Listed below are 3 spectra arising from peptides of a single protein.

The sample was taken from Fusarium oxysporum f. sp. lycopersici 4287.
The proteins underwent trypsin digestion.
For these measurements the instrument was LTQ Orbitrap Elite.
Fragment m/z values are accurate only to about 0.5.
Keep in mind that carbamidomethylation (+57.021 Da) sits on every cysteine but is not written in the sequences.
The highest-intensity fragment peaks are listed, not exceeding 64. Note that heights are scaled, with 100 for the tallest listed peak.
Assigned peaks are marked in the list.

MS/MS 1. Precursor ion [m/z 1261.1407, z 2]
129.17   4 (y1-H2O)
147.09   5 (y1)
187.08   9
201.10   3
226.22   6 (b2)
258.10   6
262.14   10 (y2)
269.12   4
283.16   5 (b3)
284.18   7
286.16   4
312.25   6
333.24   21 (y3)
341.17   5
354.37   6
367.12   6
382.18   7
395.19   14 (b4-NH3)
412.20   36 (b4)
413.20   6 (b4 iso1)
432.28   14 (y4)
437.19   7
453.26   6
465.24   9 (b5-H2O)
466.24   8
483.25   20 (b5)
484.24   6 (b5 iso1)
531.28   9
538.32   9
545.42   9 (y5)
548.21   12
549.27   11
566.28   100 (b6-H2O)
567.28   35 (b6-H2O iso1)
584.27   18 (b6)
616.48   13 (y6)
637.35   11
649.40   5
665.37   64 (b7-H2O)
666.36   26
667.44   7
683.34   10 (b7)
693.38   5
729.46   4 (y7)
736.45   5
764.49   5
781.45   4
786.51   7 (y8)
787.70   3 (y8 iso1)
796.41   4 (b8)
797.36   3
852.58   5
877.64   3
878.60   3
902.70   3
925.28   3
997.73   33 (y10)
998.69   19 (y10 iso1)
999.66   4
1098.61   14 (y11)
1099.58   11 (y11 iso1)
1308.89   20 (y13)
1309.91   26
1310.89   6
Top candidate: [Gln->pyro-Glu]-QNGEATVISDGGTPLTPNGIALVADK
P(correct): 0.99

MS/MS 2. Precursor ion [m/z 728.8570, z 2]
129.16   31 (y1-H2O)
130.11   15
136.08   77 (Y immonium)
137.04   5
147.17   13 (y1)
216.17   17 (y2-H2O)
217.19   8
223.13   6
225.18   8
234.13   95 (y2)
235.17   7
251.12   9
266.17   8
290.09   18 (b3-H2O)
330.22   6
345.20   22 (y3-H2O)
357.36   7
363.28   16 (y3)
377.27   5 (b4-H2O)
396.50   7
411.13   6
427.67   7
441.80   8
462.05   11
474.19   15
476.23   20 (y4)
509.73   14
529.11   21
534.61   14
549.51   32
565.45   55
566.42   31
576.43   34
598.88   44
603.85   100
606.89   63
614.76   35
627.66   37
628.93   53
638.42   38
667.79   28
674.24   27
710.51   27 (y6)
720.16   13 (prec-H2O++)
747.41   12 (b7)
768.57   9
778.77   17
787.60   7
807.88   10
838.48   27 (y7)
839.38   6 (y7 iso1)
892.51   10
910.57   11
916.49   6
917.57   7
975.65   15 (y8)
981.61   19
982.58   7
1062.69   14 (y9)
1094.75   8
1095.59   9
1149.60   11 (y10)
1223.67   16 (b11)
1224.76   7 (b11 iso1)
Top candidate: GSYSSHKYALESK
P(correct): 0.99

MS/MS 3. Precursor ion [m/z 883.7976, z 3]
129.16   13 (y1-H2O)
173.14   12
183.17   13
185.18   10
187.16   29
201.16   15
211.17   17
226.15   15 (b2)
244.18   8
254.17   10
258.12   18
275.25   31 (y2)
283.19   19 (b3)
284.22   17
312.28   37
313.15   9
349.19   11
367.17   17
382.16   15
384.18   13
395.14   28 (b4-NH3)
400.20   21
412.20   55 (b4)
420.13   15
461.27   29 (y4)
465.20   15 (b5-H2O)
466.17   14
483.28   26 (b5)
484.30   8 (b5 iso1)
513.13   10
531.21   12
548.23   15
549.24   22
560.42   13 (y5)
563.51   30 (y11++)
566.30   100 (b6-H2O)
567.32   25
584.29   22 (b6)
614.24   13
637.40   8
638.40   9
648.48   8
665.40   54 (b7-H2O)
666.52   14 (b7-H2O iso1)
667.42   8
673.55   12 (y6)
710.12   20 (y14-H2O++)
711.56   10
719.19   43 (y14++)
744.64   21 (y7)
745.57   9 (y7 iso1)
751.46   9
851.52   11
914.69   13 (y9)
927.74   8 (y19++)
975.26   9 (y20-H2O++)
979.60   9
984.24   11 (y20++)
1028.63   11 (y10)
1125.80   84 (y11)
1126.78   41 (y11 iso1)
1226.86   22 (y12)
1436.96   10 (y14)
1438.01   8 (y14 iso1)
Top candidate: [Gln->pyro-Glu]-QNGEATVISDGGTPLTPNGIALVADKK
P(correct): 0.99

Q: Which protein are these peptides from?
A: DUF7907 domain-containing protein (FOXG_07845, A0A0J9V255).

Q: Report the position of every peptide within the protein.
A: QNGEATVISDGGTPLTPNGIALVADK (92-117), QNGEATVISDGGTPLTPNGIALVADKK (92-118), GSYSSHKYALESK (210-222).

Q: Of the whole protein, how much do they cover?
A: Sequence coverage is 17% (40 of 237 residues).